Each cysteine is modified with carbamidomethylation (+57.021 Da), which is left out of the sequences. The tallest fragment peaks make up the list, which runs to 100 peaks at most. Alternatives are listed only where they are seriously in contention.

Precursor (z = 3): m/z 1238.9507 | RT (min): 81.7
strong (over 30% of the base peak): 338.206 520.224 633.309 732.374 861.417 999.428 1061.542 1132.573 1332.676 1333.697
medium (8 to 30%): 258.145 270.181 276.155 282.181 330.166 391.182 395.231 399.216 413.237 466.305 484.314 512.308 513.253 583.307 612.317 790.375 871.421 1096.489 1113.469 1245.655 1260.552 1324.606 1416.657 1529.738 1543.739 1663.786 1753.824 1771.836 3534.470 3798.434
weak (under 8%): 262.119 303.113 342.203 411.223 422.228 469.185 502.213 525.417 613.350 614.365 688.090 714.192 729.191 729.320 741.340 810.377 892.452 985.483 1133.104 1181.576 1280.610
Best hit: EILGVFNPGSHGSTFGGNPLACAVSIASLEVLEDEK
Estimated confidence: high, 90%
Other candidates: none in contention
Modified residues: only the fixed ones | Precursor error: +1.5 ppm | Share of listed intensity explained: 62% | Cleavages seen: 14 of 35
Peaks accounted for:
ion	m/z
y_2-H2O+	258.15
internal FN	262.12
internal LGV	270.18
y_2+	276.16
internal PLA	282.18
internal ACA	303.11
internal SLE	330.17
b_3-H2O+	338.21
internal LEV	342.20
y_3+	391.18
b_4-H2O+	395.23
b_4+	413.24
a_5+	484.31
y_4-H2O+	502.21
b_5+	512.31
y_4+	520.22
internal PLACAV	612.32
y_5+	633.31
y_6+	732.37
y_7+	861.42
y_9+	1061.54
y_10+	1132.57
y_11+	1245.66
y_12+	1332.68
b_15+	1543.74
b_18-H2O+	1753.82
b_18+	1771.84

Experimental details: Conditions of this sample: organism: Bacillus sp. Digestion enzyme: trypsin.